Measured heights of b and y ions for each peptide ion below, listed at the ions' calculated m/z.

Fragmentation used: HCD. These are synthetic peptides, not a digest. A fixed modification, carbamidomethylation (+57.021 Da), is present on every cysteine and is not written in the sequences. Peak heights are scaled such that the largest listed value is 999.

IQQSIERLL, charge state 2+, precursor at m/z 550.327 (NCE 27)
132.10:140 y1;
242.15:470 b2;
245.19:90 y2;
370.21:100 b3;
401.29:60 y3;
428.24:80 b7(2+);
484.78:300 b8(2+);
493.79:60 y8(2+);
530.33:120 y4;
643.41:100 y5;
730.45:400 y6;
855.47:120 b7;
858.50:999 y7;
968.55:70 b8;
986.56:100 y8

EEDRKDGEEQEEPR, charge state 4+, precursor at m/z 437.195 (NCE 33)
136.59:40 y2(2+);
175.12:320 y1;
259.09:50 b2;
272.17:999 y2;
401.21:150 y3;
458.22:10 y11(3+);
480.21:30 b8(2+);
530.26:240 y4;
544.73:100 y9(2+);
608.76:40 b10(2+);
658.32:30 y5;
673.28:20 b11(2+);
773.34:10 b6;
830.36:30 b7;
959.41:30 b8

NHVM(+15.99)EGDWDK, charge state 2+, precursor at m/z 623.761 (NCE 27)
147.11:241 y1;
252.11:999 b2;
262.14:207 y2;
351.18:413 b3;
448.22:379 y3;
498.21:103 b4;
563.25:34 y4;
566.74:482 y9(2+);
620.27:138 y5;
627.26:69 b5;
749.31:103 y6;
799.30:241 b7;
896.35:413 y7;
985.38:69 b8;
995.41:586 y8;
1100.41:172 b9

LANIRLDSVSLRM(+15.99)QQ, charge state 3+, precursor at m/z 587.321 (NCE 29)
147.08:260 y1;
185.13:400 b2;
275.14:20 y2;
284.68:30 b5(2+);
299.17:70 b3;
346.18:40 y5(2+);
389.70:110 y6(2+);
398.74:50 b7(2+);
422.17:30 y3;
439.23:20 y7(2+);
442.25:100 b8(2+);
491.79:20 b9(2+);
535.30:50 b10(2+);
568.36:50 b5;
578.27:260 y4;
669.90:130 b12(2+);
674.85:80 y11(2+);
691.36:220 y5;
731.40:130 y12(2+);
743.41:110 b13(2+);
778.39:749 y6;
788.42:999 y13(2+);
796.47:130 b7;
807.44:360 b14(2+);
823.94:599 y14(2+);
877.46:30 y7;
883.50:460 b8;
964.49:50 y8;
982.57:170 b9;
1069.60:60 b10

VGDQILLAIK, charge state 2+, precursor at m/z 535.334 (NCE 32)
147.11:410 y1;
157.10:340 b2;
260.20:410 y2;
272.12:270 b3;
331.23:579 y3;
399.78:30 y7(2+);
400.18:250 b4;
444.32:480 y4;
457.29:20 y8(2+);
485.80:10 y9(2+);
513.27:110 b5;
557.40:899 y5;
626.35:70 b6;
670.49:609 y6;
739.43:50 b7;
798.54:220 y7;
810.47:70 b8;
913.57:300 y8;
970.59:999 y9

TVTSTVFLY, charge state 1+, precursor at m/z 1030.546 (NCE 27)
182.08:69 y1;
201.12:689 b2;
295.17:310 y2;
302.17:689 b3;
389.20:551 b4;
442.23:172 y3;
490.25:723 b5;
541.30:103 y4;
589.32:861 b6;
736.39:999 b7;
849.47:482 b8

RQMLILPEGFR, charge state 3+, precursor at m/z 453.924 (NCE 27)
175.12:20 y1;
265.15:40 b4(2+);
285.17:20 b2;
303.16:470 y5(2+);
321.69:10 b5(2+);
359.70:30 y6(2+);
379.21:130 y3;
416.21:70 b3;
508.25:130 y4;
529.29:300 b4;
605.30:999 y5;
642.38:769 b5;
718.39:80 y6;
755.46:200 b6;
831.47:20 y7

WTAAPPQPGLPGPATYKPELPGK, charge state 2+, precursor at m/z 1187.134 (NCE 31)
288.13:20 b2;
301.19:210 y3;
359.17:60 b3;
414.27:50 y4;
430.21:40 b4;
527.26:30 b5;
624.31:20 b6;
640.37:180 y6;
677.87:20 y13(2+);
752.37:100 b7;
768.46:50 y7;
811.45:50 y16(2+);
875.48:10 y17(2+);
924.01:30 y18(2+);
931.52:30 y8;
972.53:999 y19(2+);
1008.05:30 y20(2+);
1019.53:70 b10;
1032.57:20 y9;
1200.66:20 y11;
1257.68:10 y12;
1354.74:280 y13;
1524.84:10 y15;
1621.89:210 y16;
1733.90:20 b17;
1944.06:70 y19

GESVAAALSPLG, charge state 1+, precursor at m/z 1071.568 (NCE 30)
187.07:80 b2;
189.12:60 y2;
274.10:140 b3;
286.18:999 y3;
373.17:70 b4;
373.21:460 y4;
444.21:130 b5;
515.25:320 b6;
586.28:440 b7;
699.37:220 b8;
786.40:200 b9;
883.45:70 b10

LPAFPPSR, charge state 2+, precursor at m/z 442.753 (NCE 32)
175.12:50 y1;
211.14:130 b2;
228.63:80 y4(2+);
282.18:110 b3;
302.17:40 y5(2+);
359.20:90 y3;
386.21:360 y7(2+);
429.25:30 b4;
456.26:999 y4;
603.32:500 y5;
674.36:659 y6;
771.41:190 y7

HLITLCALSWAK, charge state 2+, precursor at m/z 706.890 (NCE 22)
147.11:40 y1;
218.15:40 y2;
251.15:999 b2;
364.23:350 b3;
404.23:40 y3;
465.28:30 b4;
491.26:110 y4;
578.37:90 b5;
633.84:20 b11(2+);
675.38:50 y6;
809.43:30 b7;
835.41:140 y7;
922.52:110 b8;
948.50:100 y8;
1049.54:430 y9;
1162.63:899 y10;
1266.67:40 b11;
1275.71:120 y11

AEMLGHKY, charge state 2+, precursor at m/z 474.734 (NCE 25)
182.08:120 y1;
201.09:779 b2;
309.17:20 y5(2+);
310.18:190 y2;
332.13:280 b3;
374.69:509 y6(2+);
384.20:30 b7(2+);
439.22:310 y7(2+);
445.21:40 b4;
447.24:100 y3;
504.26:500 y4;
617.34:500 y5;
639.29:70 b6;
748.38:999 y6;
767.39:100 b7;
877.42:70 y7

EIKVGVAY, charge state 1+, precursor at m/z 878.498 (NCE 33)
182.08:50 y1;
243.13:110 b2;
253.12:150 y2;
371.23:320 b3;
409.21:30 y4;
470.30:999 b4;
508.28:100 y5;
527.32:529 b5;
626.39:410 b6;
636.37:509 y6;
697.42:220 b7;
749.46:60 y7